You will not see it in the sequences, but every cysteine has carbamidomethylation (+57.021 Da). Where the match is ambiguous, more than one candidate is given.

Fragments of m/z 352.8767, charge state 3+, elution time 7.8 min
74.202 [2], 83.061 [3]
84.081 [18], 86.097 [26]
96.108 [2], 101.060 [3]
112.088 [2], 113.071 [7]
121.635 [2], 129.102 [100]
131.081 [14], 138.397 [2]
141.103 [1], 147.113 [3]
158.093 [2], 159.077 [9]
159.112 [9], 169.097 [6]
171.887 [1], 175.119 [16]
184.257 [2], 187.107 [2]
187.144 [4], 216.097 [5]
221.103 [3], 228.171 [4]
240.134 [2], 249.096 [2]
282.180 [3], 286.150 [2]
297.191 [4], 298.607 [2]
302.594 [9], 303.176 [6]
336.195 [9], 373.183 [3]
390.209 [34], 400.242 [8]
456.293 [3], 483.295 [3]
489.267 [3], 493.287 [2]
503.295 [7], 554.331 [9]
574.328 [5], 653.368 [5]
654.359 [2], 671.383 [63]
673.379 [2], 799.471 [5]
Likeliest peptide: ASVKPALSQR [secure]
Modified residues: none
Share of listed intensity explained: 65%
Bonds covered: 9 of 9
Species: Aspergillus brasiliensis
Residues whose order the peaks leave open: none
Peaks accounted for: Imm-K-NH3 (84.08), Imm-L/I (86.10), Imm-R-NH3 (112.09), a(2) (131.08), int(PA-CO) (141.10), y(1)-NH3 (158.09), b(2) (159.08), int(SV-CO) (159.11), int(PA) (169.10), y(1) (175.12), int(SV) (187.11), int(SQ) (216.10), int(VK) (228.17), b(3)-H2O (240.13), int(PAL) (282.18), y(2)-NH3 (286.15), int(KPA) (297.19), y(2) (303.18), y(6)++ (336.20), y(3)-NH3 (373.18), y(3) (390.21), y(7)++ (400.24), b(5) (483.30), y(9)++ (493.29), y(4) (503.30), b(6) (554.33), y(5) (574.33), y(6)-H2O (653.37), y(6)-NH3 (654.36), y(6) (671.38), y(7) (799.47)

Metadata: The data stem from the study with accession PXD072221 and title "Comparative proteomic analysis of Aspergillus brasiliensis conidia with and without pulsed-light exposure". The sample derives from Aspergillus brasiliensis CBS 101740. Sample conditions: strain: CBS 101740; material: conidia; treatment: untreated control; dose: 0 J/cm2. Digest: trypsin. Which instrument? Q Exactive HF.